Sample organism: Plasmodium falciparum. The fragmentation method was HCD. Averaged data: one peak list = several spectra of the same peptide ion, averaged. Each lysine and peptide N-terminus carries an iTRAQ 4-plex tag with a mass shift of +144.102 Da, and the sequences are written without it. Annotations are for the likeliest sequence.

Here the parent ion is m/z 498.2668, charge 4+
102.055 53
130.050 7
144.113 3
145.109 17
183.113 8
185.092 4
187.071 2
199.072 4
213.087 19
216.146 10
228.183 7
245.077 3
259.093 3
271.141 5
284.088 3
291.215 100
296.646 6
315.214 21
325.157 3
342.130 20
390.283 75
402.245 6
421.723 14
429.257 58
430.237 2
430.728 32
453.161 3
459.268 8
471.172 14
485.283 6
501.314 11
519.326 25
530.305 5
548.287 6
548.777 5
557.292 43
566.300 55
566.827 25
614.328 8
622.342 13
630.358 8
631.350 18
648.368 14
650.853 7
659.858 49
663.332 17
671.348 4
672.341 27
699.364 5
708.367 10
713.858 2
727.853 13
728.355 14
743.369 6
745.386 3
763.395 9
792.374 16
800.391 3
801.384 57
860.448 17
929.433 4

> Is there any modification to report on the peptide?
The answer is no.

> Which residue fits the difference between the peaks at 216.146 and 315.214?
That is a gap of 99.068, so it matches valine (V) (residue mass 99.068).

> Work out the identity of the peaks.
{"y1 +K": 291.215, "y2 +V": 390.283, "y3 +E": 519.326, "y4 +E": 648.368, "y5 +D": 763.395, "y6 +P": 860.448, "y6++": 430.728, "y7++ +K": 566.827, "y8++ +E": 631.350, "y9++ +G": 659.858, "b1 +A": 216.146, "b2 +V": 315.214, "b3 +N": 429.257, "b5 +EN": 672.341, "b9++": 614.328, "y3-H2O": 501.314, "y4-H2O": 630.358, "y5-H2O": 745.386, "y6-H2O++": 421.723, "y8-H2O++": 622.342, "y9-H2O++": 650.853, "y10-NH3++": 708.367, "b8-NH3++": 557.292, "b10-NH3++": 663.332, "b11-NH3++": 727.853, "b12-NH3++": 792.374, "internal PD-CO": 185.092, "internal GE": 187.071, "internal PD": 213.087, "internal DE": 245.077, "internal EE": 259.093, "internal PDE": 342.130, "internal EK": 402.245, "internal GEK": 459.268, "internal PDEE": 471.172, "internal KPD": 485.283, "E immonium": 102.055, "tag ion": 145.109, "b11-NH3++ iso1": 728.355}

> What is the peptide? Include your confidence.
AVNENGEKPDEEVK (confidence 99%)

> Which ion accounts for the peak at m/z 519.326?
At m/z 519.326 the ion is y3, which denotes the last 3 residues (EVK), charge 1+.

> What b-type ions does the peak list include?
b1, b2, b3, b5 and b9.

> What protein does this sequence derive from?
DNA/RNA-binding protein ALBA4 (ALBA4, A0A5K1K8Y8), residues 185 to 198.

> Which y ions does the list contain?
y1, y2, y3, y4, y5, y6, y7, y8 and y9.